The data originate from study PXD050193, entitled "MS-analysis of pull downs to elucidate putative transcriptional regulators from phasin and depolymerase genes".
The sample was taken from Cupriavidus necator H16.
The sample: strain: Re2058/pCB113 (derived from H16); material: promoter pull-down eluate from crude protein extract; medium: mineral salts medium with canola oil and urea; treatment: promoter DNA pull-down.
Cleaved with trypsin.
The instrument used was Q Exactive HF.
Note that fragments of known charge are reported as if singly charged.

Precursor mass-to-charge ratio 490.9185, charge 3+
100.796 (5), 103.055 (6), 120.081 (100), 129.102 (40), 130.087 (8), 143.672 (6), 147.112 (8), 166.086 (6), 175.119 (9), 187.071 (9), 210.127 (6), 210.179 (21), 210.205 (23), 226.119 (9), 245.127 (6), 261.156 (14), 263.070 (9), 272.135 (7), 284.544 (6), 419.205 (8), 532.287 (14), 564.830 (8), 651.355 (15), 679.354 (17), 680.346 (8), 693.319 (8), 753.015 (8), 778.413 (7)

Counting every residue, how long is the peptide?
Residues: 12.

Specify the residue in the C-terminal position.
Lysine, written K.

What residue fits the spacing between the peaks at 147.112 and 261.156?
The interval measures 114.044 and matches asparagine (N), residue mass 114.043.

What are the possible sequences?
DRFLFVM(+15.99)DAVNK
How sure: confident
Alternatives: none found

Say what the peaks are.
imm F = 120.081, y1-H2O = 129.102, b5 = 679.354, b4 = 532.287, y2 = 261.156, M(+15.99)D internal = 263.070, DA internal = 187.071, y1 = 147.112, y1-NH3 = 130.087, b3 = 419.205, y6 = 693.319, b6 = 778.413, b2 = 272.135

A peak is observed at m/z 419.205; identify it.
The peak at m/z 419.205 belongs to b3, i.e. the first 3 residues (DRF), charge 1+.

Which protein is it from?
Ribulose bisphosphate carboxylase large chain, chromosomal (cbbL1, Q0K1E0), residues 219 to 230; it is shared, with other genes numbering 1.